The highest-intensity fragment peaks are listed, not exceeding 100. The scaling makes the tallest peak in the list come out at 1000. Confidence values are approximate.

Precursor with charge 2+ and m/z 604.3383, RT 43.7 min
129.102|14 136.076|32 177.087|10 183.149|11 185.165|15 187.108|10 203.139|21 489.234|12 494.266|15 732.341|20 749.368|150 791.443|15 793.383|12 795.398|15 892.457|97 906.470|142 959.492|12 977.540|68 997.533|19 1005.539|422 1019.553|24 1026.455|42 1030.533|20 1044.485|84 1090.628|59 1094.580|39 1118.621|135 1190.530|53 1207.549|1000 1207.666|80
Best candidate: LPSKEHVDVIA
Match confidence: 99%
Modified residues: none
Chemical formula: C54H90N14O17
Theoretical neutral mass: 1206.6608 Da
Mass error: +1.0 ppm
Bonds covered: 6 of 10
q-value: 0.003
Order taken from the database: S3-V7
Peak labels: [(203.14, "y2"), (997.53, "y9"), (1094.58, "y10"), (791.44, "b7"), (906.47, "b8"), (1005.54, "b9"), (1118.62, "b10"), (494.27, "b9-H2O++"), (183.15, "a2"), (977.54, "a9"), (1090.63, "a10"), (1207.67, "precursor")]

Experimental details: The sample analysed here came from Homo sapiens. Conditions of this sample: material: primary tumor tissue (colon); clinical group: colorectal adenocarcinoma; extract: HLA class I peptides (W6/32 immunoprecipitation). Digestion: none; peptides measured without protease treatment. MS used: Orbitrap Ascend.